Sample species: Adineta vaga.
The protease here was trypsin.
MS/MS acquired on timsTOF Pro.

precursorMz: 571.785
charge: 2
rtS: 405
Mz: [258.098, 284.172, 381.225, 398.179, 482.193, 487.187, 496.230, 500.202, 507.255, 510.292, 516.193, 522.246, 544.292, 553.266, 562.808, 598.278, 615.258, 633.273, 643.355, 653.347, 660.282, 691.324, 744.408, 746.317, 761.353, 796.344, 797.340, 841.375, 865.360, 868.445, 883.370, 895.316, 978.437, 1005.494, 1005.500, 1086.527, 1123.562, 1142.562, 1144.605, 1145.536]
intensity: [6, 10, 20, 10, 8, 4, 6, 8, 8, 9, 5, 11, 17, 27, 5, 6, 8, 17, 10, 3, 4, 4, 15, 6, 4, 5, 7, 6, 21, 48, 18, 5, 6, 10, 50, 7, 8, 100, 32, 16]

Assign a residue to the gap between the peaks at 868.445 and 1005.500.
The separation is 137.055, consistent with histidine (H) at residue mass 137.059.

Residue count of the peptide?
Number of residues: 10.

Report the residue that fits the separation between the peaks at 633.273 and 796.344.
Measured gap 163.071 versus residue mass 163.063: a match to tyrosine (Y).

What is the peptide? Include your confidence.
1. HHGDSVYSIK | 0.99

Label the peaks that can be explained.
510.292 = y4+ | 516.193 = b5-H2O+ | 615.258 = b6-H2O+ | 633.273 = b6+ | 796.344 = b7+ | 865.360 = b8-H2O+ | 868.445 = y8+ | 883.370 = b8+ | 978.437 = b9-H2O+ | 1005.500 = y9+ | 1142.562 = p+

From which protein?
Cathepsin B-like cysteine proteinase (EDS130_LOCUS31565, A0A815F5H3, Adineta ricciae), residues 229 to 238 (not unique: other genes encoding it, 1).